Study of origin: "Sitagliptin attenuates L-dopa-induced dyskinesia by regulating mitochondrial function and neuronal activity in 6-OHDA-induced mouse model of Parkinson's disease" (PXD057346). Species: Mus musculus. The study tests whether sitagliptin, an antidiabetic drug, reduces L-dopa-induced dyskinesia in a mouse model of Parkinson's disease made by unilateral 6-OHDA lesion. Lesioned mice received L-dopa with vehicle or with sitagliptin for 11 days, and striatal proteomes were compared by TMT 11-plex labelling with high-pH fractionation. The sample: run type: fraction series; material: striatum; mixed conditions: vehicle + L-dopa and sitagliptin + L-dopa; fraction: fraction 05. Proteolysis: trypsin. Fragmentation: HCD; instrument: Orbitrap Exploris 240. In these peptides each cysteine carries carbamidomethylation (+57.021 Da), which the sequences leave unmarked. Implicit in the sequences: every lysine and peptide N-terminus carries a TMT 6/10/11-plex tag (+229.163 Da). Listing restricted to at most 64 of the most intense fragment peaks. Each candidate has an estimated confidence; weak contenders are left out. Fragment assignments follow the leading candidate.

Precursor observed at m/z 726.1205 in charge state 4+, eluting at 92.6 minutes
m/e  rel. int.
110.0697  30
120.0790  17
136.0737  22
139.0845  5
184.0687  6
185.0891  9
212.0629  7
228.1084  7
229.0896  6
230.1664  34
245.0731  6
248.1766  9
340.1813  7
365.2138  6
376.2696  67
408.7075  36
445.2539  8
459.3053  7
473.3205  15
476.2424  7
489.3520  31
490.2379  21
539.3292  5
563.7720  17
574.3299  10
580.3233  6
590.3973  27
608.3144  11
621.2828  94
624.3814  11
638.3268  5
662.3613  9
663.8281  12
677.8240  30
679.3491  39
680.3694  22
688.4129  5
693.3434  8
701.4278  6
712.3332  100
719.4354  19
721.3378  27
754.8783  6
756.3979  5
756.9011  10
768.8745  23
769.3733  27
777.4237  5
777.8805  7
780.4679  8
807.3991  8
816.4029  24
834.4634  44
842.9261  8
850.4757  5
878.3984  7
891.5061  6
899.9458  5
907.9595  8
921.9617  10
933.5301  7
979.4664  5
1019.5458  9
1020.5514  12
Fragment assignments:
b10-H2O(2+): 712.3332
b8(2+): 621.2828
y1: 376.2696
y5: 834.4634
b4: 679.3491
b5(2+): 408.7075
whole tag: 230.1664
y2: 489.3520
b9(2+): 677.8240
immonium H: 110.0697
b10(2+): 721.3378
y3: 590.3973
b11-NH3(2+): 769.3733
b5: 816.4029
b11-H2O(2+): 768.8745
immonium Y: 136.0737
b6(2+): 490.2379
y4: 719.4354
b7(2+): 563.7720
immonium F: 120.0790
y7: 1020.5514
b3: 608.3144
b2: 445.2539
b11(2+): 777.8805
y6: 933.5301
internal NN: 229.0896
a3: 580.3233
y4-H2O: 701.4278
internal DE: 245.0731
b6: 979.4664
First choice: SQYAHYFDLSLVNNSVDETLK, 0.99
PTMs: only the fixed ones | Chemical formula: C125[13C]8H203N29[15N]2O41 | Calculated monoisotopic mass: 2900.4962 Da | Error: -14.9 ppm | Intensity explained: 75% | Bond coverage: 17 of 20 | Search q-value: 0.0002 | Protein match: 55 kDa erythrocyte membrane protein (Mpp1, P70290) | Position in protein: 424-444 | Species: Mus musculus | Precursor neutral mass: 2900.453 Da